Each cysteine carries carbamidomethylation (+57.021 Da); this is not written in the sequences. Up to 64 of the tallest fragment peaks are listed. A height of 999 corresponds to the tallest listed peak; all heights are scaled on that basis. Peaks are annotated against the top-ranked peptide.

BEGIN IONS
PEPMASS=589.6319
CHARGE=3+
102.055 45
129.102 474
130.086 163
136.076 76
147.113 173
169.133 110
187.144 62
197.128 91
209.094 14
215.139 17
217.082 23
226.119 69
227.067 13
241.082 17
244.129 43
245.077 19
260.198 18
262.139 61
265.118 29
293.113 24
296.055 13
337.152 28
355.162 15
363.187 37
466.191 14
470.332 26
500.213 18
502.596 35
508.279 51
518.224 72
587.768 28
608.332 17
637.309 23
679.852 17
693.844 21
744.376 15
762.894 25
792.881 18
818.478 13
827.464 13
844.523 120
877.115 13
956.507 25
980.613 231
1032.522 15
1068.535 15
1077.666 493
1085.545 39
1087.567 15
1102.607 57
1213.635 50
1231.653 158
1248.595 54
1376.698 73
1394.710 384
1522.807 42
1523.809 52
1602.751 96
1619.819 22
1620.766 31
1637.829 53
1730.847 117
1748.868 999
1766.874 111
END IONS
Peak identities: 147.113 y1; 262.139 y2; 363.187 y3; 844.523 y7; 1102.607 y9; 1231.653 y10; 1394.710 y11; 1522.807 y12; 1637.829 y13; 245.077 b2; 1620.766 b13; 129.102 y1-H2O; 130.086 y1-NH3; 244.129 y2-H2O; 1213.635 y10-H2O; 1376.698 y11-H2O; 1619.819 y13-H2O; 227.067 b2-H2O; 355.162 b3-H2O; 518.224 b4-H2O; 587.768 b9-H2O++; 637.309 b10-H2O++; 693.844 b11-H2O++; 744.376 b12-H2O++; 1602.751 b13-H2O; 102.055 a1; 217.082 a2; 1766.874 prec; 136.076 immonium Y; 1523.809 y12 13C
Proposed sequence: EDKYEEEIRVLTDK
Confidence: near certain, 99%
Elemental formula: C76H123N19O29
Intensity explained: 48%
Protein: Tropomyosin 2 (beta) (tpm2, A0A0R4IM99)
Precursor neutral mass: 1765.874 Da

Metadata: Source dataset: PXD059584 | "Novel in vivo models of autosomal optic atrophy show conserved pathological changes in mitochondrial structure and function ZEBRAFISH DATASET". The origin of the sample is Danio rerio. Sample details: material: larval heads. Cleaved with trypsin. The data come from Q Exactive. Peaks come from MaxQuant's processed lists, in which most multiply charged fragments are given as 1+.